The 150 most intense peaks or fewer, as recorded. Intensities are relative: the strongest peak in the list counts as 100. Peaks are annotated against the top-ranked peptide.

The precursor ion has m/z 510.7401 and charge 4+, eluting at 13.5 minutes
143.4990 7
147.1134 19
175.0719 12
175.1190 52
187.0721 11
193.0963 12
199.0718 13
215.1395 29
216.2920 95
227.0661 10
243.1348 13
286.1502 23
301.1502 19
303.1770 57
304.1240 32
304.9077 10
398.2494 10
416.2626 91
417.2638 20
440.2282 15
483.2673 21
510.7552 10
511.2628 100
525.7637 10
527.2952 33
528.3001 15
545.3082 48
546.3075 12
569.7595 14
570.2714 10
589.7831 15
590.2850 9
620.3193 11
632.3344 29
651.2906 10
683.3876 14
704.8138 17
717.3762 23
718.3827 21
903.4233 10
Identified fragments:
ion	m/z
y(1) +R	175.1190
y(2) +Q	303.1770
y(3) +L	416.2626
y(4) +E	545.3082
y(5) +S	632.3344
b(3) +KGD	301.1502
b(11)^2	589.7831
b(13)^2 +DD	704.8138
y(2)-NH3	286.1502
y(3)-H2O	398.2494
y(4)-H2O	527.2952
int EL-CO	215.1395
int EL	243.1348
y(3) isotope	417.2638
y(4)-H2O isotope	528.3001
y(4) isotope	546.3075
b(11)^2 isotope	590.2850
Best hit: KGDHRAPGTEEDDSELQR
Chance of being right: 90%
Molecular formula: C81H130N28O34 | Error: +0.4 ppm | Intensity explained: 50% | Bond coverage: 7 of 17 | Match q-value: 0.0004 | Source protein: Nuclear cap-binding protein subunit 3 (NCBP3, E1BM89) | Organism: Bos taurus | Precursor neutral mass: 2038.931 Da | Residues the ladder does not order: K1-D3, H4-E11

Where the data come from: Sample origin: Bos taurus. Sample conditions: material: anterior pituitary; time: 21 weeks of age. Cleaved with trypsin. MS2 spectra: HCD, acquired on Q Exactive HF.